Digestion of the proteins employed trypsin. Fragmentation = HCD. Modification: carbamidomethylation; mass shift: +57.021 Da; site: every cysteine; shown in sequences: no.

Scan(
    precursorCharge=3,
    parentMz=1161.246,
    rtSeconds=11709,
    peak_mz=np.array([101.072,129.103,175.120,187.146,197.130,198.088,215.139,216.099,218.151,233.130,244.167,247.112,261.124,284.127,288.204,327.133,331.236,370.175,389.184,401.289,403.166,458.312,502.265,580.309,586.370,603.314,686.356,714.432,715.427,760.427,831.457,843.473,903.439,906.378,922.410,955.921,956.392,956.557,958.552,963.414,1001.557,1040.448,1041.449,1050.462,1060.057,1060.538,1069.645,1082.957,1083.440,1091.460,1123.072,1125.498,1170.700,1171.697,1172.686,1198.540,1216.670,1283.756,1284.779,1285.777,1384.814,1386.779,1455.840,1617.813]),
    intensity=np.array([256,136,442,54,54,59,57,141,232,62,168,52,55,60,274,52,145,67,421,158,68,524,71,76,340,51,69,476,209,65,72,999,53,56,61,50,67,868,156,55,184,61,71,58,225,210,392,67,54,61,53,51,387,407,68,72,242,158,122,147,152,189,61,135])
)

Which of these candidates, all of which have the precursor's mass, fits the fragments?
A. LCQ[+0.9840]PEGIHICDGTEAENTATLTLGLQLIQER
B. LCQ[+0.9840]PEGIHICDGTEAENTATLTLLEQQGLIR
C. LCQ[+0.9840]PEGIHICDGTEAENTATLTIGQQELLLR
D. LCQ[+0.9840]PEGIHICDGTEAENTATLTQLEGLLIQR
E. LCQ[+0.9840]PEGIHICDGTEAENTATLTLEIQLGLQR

(B)
Matched b and y ions: 10 for A, 14 for B, 12 for C, 9 for D and 12 for E.

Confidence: good
Fragment matches: 175.120 [y1], 288.204 [y2], 401.289 [y3], 458.312 [y4], 586.370 [y5], 714.432 [y6], 843.473 [y7], 956.557 [y8], 1069.645 [y9], 1170.700 [y10], 1384.814 [y12], 403.166 [b3], 906.378 [b16++], 963.414 [b17++], 1040.448 [b19-H2O++], 1091.460 [b20-NH3++], 1198.540 [b22-NH3++], 187.146 [TL-CO internal], 197.130 [TL-H2O internal], 198.088 [NT-H2O internal], 215.139 [TL internal], 216.099 [NT internal], 284.127 [PEG internal], 101.072 [Q immonium], 1171.697 [y10 13C]